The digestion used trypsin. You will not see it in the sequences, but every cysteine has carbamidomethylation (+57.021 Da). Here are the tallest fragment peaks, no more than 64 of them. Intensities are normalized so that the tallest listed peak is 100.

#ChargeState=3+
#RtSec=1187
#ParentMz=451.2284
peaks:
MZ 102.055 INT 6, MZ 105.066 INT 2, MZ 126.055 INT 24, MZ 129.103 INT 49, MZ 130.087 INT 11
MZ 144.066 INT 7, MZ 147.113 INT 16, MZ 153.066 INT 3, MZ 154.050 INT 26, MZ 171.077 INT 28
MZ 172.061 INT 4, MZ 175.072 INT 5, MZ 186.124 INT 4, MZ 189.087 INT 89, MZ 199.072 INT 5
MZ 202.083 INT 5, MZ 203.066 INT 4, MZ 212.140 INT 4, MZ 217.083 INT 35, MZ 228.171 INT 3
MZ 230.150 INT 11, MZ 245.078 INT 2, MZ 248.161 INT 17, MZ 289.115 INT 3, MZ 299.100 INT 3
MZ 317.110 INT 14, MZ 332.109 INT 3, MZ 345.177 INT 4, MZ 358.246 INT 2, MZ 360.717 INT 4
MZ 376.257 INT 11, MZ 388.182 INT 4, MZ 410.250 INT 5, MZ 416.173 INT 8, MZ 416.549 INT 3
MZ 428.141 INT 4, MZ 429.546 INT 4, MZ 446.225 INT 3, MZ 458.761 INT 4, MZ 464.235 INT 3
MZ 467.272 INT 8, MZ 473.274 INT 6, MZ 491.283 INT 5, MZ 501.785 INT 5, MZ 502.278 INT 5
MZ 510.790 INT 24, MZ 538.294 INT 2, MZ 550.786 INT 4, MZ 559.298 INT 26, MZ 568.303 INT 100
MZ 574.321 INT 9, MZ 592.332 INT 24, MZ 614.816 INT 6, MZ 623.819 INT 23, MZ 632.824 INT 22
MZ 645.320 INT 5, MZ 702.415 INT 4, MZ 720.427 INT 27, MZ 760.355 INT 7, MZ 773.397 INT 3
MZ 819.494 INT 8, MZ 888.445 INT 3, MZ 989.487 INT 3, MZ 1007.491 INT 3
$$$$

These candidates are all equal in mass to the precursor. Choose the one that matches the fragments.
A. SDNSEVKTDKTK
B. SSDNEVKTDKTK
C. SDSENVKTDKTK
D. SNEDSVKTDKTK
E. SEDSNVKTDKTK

E, i.e. SEDSNVKTDKTK.

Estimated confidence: almost certain, 99%
Peak identities: 102.06 is imm(E), 129.10 is y(1)-H2O, 130.09 is y(1)-NH3, 147.11 is y(1), 175.07 is internal DS-CO, 189.09 is a(2), 199.07 is b(2)-H2O, 202.08 is internal SN, 203.07 is internal DS, 217.08 is b(2), 228.17 is internal VK, 230.15 is y(2)-H2O, 245.08 is internal ED, 248.16 is y(2), 299.10 is internal DSN-H2O, 317.11 is internal DSN, 332.11 is b(3), 345.18 is internal KTD, 358.25 is y(3)-H2O, 360.72 is y(6)²⁺, 376.26 is y(3), 410.25 is y(7)²⁺, 446.23 is internal TDKT, 458.76 is y(8)-NH3²⁺, 467.27 is y(8)²⁺, 473.27 is y(4)-H2O, 491.28 is y(4), 501.79 is y(9)-H2O²⁺, 502.28 is y(9)-NH3²⁺, 510.79 is y(9)²⁺, 559.30 is y(10)-H2O²⁺, 568.30 is y(10)²⁺, 574.32 is y(5)-H2O, 592.33 is y(5), 623.82 is y(11)-H2O²⁺, 632.82 is y(11)²⁺, 702.42 is y(6)-H2O, 720.43 is y(6), 760.36 is b(7), 819.49 is y(7)